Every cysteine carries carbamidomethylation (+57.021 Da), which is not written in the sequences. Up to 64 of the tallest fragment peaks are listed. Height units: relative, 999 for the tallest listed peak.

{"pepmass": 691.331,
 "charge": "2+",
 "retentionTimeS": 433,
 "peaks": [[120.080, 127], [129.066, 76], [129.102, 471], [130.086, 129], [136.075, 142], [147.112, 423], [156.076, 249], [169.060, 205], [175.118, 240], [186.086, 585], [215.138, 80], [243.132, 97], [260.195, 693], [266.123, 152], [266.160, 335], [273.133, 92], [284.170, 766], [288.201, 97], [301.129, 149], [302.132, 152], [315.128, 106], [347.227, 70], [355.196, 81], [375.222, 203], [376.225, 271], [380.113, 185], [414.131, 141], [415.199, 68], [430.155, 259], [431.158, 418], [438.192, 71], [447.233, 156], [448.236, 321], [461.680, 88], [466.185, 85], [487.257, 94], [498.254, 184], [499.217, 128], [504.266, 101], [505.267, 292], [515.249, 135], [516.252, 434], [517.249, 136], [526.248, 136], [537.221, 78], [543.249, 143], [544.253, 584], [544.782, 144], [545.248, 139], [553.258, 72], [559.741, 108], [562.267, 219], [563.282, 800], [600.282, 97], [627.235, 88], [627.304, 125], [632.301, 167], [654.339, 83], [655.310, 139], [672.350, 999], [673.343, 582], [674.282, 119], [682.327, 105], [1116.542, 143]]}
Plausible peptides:
  AGHSQCSGHLTVK: 90%
Modifications: only the fixed ones | Theoretical neutral mass: 1380.6568 Da | Intensity explained: 13% | Bond coverage: 5 of 12 | Taxon: Mus musculus | Measured neutral mass: 1380.647 Da
Annotated peaks: y_1 (147.112); y_3 (347.227); y_10 (1116.542); y_11++ (627.304); b_2 (129.066); b_3 (266.123); b_9++ (461.680); y_1-H2O (129.102); y_1-NH3 (130.086); b_11-H2O++ (559.741); p-H2O++ (682.327)

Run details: The biological source of the sample is Mus musculus. Experimental condition: strain: C57BL/6J; material: quadriceps muscle; extract: multiplexed kinase inhibitor bead enrichment. Digestion was done with trypsin. Recorded with HCD fragmentation (instrument: Q Exactive HF).